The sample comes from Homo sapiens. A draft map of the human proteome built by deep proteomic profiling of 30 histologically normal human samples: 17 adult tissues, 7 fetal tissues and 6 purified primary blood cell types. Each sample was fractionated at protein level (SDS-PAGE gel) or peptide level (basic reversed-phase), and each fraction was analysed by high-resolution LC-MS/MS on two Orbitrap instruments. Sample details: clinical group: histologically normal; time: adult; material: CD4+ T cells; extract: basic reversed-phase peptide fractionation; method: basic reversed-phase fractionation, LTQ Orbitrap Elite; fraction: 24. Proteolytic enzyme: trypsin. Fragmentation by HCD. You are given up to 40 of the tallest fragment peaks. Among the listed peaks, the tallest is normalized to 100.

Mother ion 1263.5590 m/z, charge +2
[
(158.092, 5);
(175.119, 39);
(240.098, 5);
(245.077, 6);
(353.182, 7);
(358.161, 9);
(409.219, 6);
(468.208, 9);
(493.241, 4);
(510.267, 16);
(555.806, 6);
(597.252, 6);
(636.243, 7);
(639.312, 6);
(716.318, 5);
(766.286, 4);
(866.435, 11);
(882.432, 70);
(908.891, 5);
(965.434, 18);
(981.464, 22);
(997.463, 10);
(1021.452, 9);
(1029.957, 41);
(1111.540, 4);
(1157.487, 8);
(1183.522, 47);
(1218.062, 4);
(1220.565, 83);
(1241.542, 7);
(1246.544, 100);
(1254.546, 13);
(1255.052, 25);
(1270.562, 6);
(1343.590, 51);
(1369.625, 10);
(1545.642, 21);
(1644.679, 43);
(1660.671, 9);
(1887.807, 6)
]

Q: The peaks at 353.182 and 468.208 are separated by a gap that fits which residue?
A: The distance between the peaks is 115.026, which fits the residue mass of aspartate (D), 115.027.

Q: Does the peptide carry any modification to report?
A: Yes, it carries cyclisation to pyroglutamate on the N-terminus and carbamidomethylation on C13.

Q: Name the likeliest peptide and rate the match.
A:
- (pyro)-QQIDELRDSDSVC(cam)DSGVETSFR (confidence 99%)

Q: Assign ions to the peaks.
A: y1-NH3 = 158.092 | y1 = 175.119 | b2 = 240.098 | internal DE = 245.077 | b3 = 353.182 | internal IDE = 358.161 | y3 = 409.219 | b4 = 468.208 | y4-NH3 = 493.241 | y4 = 510.267 | b5 = 597.252 | y5 = 639.312 | b7 = 866.435 | y8 = 882.432 | y16^2 = 908.891 | y17^2 = 965.434 | b8 = 981.464 | y9 = 997.463 | y18^2 = 1029.957 | y10 = 1157.487 | b10 = 1183.522 | prec-H2O^2 = 1254.546 | prec-NH3^2 = 1255.052 | b11 = 1270.562 | y12 = 1343.590 | b12 = 1369.625 | y14 = 1545.642 | b14 = 1644.679 | y15 = 1660.671 | b17 = 1887.807